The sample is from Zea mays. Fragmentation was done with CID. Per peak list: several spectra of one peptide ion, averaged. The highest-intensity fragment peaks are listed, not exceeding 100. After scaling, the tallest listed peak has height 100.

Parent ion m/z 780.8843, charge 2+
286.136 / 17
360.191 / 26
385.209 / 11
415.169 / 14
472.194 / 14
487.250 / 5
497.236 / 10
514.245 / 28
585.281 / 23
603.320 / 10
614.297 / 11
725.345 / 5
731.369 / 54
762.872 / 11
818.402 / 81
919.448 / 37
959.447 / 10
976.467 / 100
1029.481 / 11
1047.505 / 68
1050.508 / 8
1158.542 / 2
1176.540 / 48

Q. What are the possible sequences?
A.
  GLDVEAGTSGAAATGGAR | 99%

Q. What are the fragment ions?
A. y4 360.191, y7 +AAT 603.320, y9 +GA 731.369, y10 +S 818.402, y11 +T 919.448, y12 +G 976.467, y13 +A 1047.505, y14 +E 1176.540, b3 +GLD 286.136, b4 +V 385.209, b5 +E 514.245, b6 +A 585.281, b12 1029.481, y12-NH3 959.447, y14-H2O 1158.542, b8-H2O 725.345

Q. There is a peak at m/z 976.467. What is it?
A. mz=976.467; ion=y12; description=the last 12 residues (GTSGAAATGGAR), charge 1+

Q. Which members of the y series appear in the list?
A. y4, y7, y9, y10, y11, y12, y13 and y14.